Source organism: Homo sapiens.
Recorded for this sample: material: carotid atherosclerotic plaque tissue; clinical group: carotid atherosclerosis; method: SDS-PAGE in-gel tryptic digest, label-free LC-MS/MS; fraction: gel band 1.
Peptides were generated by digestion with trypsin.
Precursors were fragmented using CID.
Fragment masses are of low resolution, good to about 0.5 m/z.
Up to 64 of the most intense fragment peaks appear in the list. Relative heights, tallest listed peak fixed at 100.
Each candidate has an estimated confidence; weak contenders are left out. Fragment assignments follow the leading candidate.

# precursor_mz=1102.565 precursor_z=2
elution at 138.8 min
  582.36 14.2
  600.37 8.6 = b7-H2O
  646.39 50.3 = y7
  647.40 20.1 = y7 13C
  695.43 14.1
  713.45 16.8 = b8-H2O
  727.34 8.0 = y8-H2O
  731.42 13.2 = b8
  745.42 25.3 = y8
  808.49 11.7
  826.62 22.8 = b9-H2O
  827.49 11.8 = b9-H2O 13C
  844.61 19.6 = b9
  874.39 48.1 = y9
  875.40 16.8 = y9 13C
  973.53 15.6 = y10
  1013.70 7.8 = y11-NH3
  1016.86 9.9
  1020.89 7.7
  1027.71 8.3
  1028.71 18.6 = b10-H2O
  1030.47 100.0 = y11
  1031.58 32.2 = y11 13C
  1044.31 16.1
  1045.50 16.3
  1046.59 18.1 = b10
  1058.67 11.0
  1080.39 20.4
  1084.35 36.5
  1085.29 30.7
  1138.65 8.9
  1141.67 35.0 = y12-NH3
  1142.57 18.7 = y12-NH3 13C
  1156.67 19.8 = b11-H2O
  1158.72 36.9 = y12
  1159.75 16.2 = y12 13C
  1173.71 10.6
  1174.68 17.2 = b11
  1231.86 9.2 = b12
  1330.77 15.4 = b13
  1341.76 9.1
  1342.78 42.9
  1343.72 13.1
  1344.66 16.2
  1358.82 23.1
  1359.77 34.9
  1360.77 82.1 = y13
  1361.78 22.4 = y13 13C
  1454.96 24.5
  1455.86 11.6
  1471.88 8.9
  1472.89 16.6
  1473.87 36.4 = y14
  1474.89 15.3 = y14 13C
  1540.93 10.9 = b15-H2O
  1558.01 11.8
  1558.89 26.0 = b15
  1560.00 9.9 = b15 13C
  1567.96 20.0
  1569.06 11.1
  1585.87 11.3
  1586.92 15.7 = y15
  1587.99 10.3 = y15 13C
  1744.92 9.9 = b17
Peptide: TSTASGLLLW[+15.9949]QGVEVGEAGQGK - low, 40%
Observed mass: 2203.115 Da